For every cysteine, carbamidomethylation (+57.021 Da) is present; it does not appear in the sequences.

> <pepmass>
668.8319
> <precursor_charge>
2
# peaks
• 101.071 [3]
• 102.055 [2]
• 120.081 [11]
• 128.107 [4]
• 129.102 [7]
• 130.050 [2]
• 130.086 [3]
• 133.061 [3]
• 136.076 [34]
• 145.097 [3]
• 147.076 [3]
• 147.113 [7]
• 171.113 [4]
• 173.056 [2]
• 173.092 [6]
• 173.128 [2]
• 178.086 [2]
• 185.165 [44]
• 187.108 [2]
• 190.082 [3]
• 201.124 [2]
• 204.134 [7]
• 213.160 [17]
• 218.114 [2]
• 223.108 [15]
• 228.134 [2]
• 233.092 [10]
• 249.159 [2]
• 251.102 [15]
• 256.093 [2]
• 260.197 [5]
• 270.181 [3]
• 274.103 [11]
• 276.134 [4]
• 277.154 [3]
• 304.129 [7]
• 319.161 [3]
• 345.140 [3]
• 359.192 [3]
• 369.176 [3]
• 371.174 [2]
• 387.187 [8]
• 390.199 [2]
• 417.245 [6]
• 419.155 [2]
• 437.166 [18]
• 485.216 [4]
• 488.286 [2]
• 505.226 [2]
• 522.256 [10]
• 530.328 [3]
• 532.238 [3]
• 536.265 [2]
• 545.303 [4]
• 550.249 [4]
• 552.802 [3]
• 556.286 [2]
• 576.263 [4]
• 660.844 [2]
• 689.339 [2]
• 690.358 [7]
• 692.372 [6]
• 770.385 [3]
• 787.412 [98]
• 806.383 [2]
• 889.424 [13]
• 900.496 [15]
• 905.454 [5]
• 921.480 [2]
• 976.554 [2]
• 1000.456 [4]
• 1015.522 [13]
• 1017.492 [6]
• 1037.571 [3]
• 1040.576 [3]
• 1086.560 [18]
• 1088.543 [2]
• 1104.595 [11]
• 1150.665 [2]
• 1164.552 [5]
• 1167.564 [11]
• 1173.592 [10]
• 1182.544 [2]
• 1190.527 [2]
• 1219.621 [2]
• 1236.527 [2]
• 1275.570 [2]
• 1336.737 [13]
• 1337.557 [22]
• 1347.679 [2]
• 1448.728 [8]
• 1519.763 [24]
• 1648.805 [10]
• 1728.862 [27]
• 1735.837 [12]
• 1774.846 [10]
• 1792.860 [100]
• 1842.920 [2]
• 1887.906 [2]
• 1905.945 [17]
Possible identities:
1) YSADLPCINVGK (99%)
PTMs: only the fixed ones
Elemental formula: C58H93N15O19S
Theoretical neutral mass: 1335.6493 Da
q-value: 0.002
Order not fixed by the main ion series: N9-V10
Fragment annotation: 147.113 -> y1; 204.134 -> y2; 417.245 -> y4; 530.328 -> y5; 690.358 -> y6; 787.412 -> y7; 900.496 -> y8; 1015.522 -> y9; 1086.560 -> y10; 1173.592 -> y11; 251.102 -> b2; 437.166 -> b4; 550.249 -> b5; 129.102 -> y1-H2O; 130.086 -> y1-NH3; 187.108 -> y2-NH3; 770.385 -> y7-NH3; 233.092 -> b2-H2O; 304.129 -> b3-H2O; 419.155 -> b4-H2O; 532.238 -> b5-H2O; 223.108 -> a2; 522.256 -> a5; 256.093 -> internal SAD-H2O; 274.103 -> internal SAD; 371.174 -> internal LPC; 387.187 -> internal SADL; 485.216 -> internal PCIN; 136.076 -> imm Y

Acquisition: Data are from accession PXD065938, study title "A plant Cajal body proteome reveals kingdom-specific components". The sample was sourced from Nicotiana benthamiana. Experimental condition: material: leaf nuclear fractions and isolated Cajal bodies; extract: fluorescence-activated sorted nuclei and particles, crosslink reversed; method: label-free, Orbitrap Exploris 480, top20 HCD; pooled peak list. The proteins were cleaved with trypsin. Multiply charged fragments may be listed at their singly charged m/z, since the data were charge-deconvoluted.